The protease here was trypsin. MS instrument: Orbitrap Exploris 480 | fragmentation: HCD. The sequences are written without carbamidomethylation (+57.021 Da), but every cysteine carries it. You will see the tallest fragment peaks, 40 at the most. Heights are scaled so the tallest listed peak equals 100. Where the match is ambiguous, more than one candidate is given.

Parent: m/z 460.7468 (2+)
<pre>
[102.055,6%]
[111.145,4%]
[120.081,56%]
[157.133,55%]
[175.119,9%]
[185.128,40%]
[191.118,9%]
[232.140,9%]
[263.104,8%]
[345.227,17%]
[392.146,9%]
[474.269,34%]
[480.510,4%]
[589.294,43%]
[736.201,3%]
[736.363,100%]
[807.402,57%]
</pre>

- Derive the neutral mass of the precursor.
  919.479 Da, the result of (m/z minus 1.00728) times 2.

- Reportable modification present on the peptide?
  No modifications to list.

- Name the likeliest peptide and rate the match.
  LAFDELGR
Conf.: 99%
Lower-ranked matches: -

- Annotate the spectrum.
  102.06 (Imm-E) | 120.08 (Imm-F) | 157.13 (a2) | 175.12 (y1) | 185.13 (b2) | 232.14 (y2) | 263.10 (int(FD)) | 345.23 (y3) | 392.15 (int(FDE)) | 474.27 (y4) | 589.29 (y5) | 736.36 (y6) | 807.40 (y7)

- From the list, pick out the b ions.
  b2.

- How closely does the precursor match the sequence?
  The error is +2.9 ppm, given a calculated m/z of 460.7454.